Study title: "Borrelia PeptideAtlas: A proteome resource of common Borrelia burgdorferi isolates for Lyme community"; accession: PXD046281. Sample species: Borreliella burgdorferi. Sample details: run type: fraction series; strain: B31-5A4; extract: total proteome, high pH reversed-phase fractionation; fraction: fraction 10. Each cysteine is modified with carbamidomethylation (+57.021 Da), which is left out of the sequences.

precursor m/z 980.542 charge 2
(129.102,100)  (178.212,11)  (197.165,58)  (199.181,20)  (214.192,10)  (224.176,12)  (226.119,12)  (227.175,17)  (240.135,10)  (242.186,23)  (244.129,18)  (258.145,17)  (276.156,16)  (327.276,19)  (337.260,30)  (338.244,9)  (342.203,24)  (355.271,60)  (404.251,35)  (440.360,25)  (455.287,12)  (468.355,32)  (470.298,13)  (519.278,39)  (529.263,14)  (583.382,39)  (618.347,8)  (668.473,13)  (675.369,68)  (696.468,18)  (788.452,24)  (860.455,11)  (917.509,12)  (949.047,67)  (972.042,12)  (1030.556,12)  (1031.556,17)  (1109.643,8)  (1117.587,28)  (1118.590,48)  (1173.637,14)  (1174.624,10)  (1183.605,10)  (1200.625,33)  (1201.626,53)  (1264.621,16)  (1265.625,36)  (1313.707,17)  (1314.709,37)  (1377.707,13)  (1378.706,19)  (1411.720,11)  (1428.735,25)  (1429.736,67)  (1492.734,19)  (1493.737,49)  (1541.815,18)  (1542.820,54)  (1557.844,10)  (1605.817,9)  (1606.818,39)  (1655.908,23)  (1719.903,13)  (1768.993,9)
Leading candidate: KLIIDIM(ox)SNQIGVDKEK
Certainty: near certain, 99%
Also possible: none close
Molecular formula: C85H150N22O28S
Intensity explained: 52%
Bonds covered: 13 of 16
Annotated peaks: y1-H2O = 129.102, y6 = 675.369, b3 = 355.271, y4 = 519.278, b5 = 583.382, y3 = 404.251, y11-CH4SO = 1200.625, b4 = 468.355, b3-H2O = 337.260, y10 = 1117.587, a4 = 440.360, y13-CH4SO = 1428.735, int. IID = 342.203, y7 = 788.452, b2 = 242.186, y12 M+1 = 1378.706, y13 = 1492.734, a3 = 327.276, y14-CH4SO = 1541.815, b6 = 696.468, y12-CH4SO = 1313.707, y2-H2O = 258.145, y11 = 1264.621, y2 = 276.156, y12 = 1377.707, a6 = 668.473, int. LIID = 455.287, b2-H2O = 224.176, y9 = 1030.556, a2 = 214.192, b3-NH3 = 338.244, y14 = 1605.817, y5 = 618.347